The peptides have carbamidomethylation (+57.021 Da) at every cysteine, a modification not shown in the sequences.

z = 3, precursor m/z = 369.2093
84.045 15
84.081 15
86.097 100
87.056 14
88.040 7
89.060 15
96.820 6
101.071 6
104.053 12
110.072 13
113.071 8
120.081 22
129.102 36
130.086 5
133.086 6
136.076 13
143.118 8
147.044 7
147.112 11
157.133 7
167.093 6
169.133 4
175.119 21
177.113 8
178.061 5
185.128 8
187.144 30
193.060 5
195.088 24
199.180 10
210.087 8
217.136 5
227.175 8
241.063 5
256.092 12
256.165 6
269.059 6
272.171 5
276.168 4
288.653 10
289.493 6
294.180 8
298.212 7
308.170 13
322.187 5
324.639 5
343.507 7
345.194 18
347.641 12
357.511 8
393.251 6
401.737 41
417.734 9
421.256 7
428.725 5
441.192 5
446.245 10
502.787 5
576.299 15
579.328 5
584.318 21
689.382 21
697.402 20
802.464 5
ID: TLGHIYVFR (prob. 99%)
Calculated mass: 1104.6080 Da
Precursor error: -1.8 ppm
Cleavages seen: 8 of 8
Observed mass: 1104.606 Da
Residues whose order the peaks leave open: none
Annotation: 86.097 immonium L/I, 110.072 immonium H, 120.081 immonium F, 136.076 immonium Y, 175.119 y1+, 187.144 a2+, 308.170 internal-LGH, 322.187 y2+, 417.734 y6++, 421.256 y3+, 446.245 y7++, 502.787 y8++, 584.318 y4+, 697.402 y5+

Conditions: The study examines how naturally resistant marine Synechococcus cyanobacteria resist infection by specialist and generalist cyanophages, and whether resistance acts outside the cell (blocking entry) or inside it (arrest during infection). Proteomics was run on cyanobacterial cultures infected with cyanophages, plus an uninfected culture. Conditions of this sample: organism: Synechococcus; treatment: cyanophage infection. Digested with trypsin. Instrument: Q Exactive; fragmentation: HCD.